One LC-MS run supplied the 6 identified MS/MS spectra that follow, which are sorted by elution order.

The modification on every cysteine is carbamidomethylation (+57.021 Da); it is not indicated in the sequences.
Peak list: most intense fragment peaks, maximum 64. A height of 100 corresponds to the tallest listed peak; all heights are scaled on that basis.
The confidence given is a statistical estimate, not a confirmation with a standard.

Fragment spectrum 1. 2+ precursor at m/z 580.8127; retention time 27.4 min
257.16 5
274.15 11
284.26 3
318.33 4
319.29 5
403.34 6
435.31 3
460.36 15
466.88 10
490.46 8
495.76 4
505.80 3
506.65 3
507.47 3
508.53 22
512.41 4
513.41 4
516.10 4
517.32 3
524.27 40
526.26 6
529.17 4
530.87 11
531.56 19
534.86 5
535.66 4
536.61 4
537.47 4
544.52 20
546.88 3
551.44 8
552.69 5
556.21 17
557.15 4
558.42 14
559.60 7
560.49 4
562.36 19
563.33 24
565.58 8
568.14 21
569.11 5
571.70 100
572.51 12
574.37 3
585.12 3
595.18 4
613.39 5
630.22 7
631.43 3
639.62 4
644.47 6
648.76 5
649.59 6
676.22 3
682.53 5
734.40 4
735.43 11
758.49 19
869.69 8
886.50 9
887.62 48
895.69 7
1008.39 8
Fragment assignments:
571.70 p-H2O++
887.62 y8+
524.27 y9++
531.56 y5+
758.49 y7+ or b7+
460.36 y4+
274.15 b2+
1008.39 b9+
630.22 b5+
644.47 y6+
613.39 b5-NH3+
Putative peptide: LCENIAGHLK[Label:13C(6)], 99%

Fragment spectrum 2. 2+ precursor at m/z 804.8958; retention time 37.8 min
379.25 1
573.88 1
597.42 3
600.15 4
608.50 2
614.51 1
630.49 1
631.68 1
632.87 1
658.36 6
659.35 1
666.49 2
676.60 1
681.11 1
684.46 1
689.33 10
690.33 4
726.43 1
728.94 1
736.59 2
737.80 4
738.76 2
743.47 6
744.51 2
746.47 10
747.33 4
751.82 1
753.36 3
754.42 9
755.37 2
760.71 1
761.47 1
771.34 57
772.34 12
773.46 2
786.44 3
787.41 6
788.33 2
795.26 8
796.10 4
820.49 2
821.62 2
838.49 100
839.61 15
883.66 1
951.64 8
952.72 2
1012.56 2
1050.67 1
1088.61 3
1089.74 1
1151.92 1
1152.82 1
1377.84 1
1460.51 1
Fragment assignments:
838.49 y8+
771.34 b6+
839.61 y8+ isotope
772.34 b6+ isotope
754.42 b6-NH3+
951.64 y9+
658.36 b5+
743.47 a6+
1088.61 y10+
597.42 y5+
753.36 b6-H2O+
1012.56 b9+
755.37 b6-NH3+ isotope
952.72 y9+ isotope
659.35 b5+ isotope
684.46 y6+
1089.74 y10+ isotope
Putative peptide: YNDQHIPGSPFTAR[Label:13C(6)], 99%

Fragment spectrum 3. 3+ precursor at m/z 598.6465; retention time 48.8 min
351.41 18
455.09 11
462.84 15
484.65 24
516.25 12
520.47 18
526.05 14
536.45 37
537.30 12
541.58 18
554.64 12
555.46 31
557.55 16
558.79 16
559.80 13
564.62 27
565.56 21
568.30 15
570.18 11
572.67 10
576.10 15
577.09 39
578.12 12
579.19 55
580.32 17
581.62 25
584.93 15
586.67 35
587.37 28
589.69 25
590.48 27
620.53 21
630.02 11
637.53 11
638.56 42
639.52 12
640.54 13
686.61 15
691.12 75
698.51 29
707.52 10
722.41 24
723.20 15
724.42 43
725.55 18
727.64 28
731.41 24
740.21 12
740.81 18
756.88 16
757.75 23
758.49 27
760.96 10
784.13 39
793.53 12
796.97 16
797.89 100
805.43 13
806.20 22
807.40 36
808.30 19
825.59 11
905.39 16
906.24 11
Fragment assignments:
724.42 y7+
577.09 y12++
536.45 y5+
807.40 b18++
555.46 b6+
727.64 y15++
564.62 b13++
722.41 b16++
620.53 y13++
725.55 y7+ isotope
351.41 y3+
805.43 y17++
537.30 y5+ isotope
630.02 b14++
Putative peptide: AIGVLTSGGDAQGMNAAVR[Label:13C(6)], 90%

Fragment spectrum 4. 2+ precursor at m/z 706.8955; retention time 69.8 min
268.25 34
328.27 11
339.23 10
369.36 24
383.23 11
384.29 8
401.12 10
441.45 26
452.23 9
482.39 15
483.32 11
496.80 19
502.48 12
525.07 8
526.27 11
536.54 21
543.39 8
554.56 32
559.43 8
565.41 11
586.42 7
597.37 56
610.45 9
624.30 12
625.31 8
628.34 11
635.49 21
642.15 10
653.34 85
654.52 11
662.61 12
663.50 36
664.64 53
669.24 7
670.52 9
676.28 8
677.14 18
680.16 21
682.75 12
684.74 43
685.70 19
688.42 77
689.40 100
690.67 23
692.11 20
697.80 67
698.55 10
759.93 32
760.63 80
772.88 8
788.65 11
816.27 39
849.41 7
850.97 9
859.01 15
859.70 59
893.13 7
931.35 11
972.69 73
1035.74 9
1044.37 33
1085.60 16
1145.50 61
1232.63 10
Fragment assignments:
653.34 b8+
760.63 y6+
972.69 y8+
697.80 p-H2O++
1145.50 b12+
859.70 y7+
597.37 y5+
268.25 y2+
554.56 b7+
441.45 b6+
369.36 y3+
635.49 b8-H2O+
1085.60 y9+
482.39 y4+
328.27 b5+
654.52 b8+ isotope
1232.63 b13+
543.39 y9++
Putative peptide: GAAGALLVYDITSR[Label:13C(6)], 99%

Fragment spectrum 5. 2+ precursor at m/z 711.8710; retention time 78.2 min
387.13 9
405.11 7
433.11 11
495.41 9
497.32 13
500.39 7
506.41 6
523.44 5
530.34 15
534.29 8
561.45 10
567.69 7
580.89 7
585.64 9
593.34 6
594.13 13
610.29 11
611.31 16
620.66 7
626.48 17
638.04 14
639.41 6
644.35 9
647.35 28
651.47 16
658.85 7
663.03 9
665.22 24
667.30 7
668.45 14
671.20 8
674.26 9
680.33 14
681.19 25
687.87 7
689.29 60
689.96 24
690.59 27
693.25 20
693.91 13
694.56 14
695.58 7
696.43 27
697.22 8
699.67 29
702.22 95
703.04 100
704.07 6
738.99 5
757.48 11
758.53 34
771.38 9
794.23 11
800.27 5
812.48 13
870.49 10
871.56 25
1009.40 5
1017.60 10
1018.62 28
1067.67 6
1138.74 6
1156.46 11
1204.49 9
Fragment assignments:
703.04 p-H2O++
758.53 y6+
647.35 b6-H2O+
1018.62 y8+
871.56 y7+
611.31 y5+
812.48 b7+
497.32 y4+
534.29 b5-H2O+
593.34 y5-H2O+
1138.74 b10-H2O+
Putative peptide: AFSVFLFNTENK[Label:13C(6)], 99%

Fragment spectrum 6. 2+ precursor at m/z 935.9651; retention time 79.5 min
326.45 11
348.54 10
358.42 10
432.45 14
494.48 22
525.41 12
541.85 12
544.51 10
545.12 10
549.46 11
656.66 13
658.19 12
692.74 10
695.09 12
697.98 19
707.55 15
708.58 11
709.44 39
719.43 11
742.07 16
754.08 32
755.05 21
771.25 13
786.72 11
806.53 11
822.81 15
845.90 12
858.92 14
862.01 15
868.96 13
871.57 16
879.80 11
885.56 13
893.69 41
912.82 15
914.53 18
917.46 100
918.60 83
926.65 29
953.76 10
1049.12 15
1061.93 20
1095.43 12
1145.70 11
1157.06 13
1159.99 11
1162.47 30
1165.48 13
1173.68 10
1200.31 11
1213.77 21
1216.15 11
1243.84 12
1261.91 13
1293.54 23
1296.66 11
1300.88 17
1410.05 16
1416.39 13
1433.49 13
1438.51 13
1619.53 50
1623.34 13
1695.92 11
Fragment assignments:
1619.53 b15+
893.69 y8+
709.44 y6+
1162.47 b11+
1410.05 y13+
771.25 y14++
1095.43 y10+
1145.70 b11-NH3+
1296.66 y12+
Putative peptide: AVCMLSNTTAIAEAWAR[Label:13C(6)], 99%

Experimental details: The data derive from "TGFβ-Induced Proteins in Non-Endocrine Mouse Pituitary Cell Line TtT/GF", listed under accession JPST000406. Source organism: Mus musculus. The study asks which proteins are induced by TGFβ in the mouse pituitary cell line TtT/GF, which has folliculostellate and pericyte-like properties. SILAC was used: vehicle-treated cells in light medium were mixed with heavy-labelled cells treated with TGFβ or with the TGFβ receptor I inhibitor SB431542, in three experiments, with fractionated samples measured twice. Sample details: strain: TtT/GF; material: cultured cells; silac mix: vehicle (light) and SB431542 TGFβ receptor I inhibitor (heavy); fraction: fraction 21. The protease used was trypsin. Acquired on LTQ Orbitrap. Expect fragment mass errors of up to 0.5 m/z.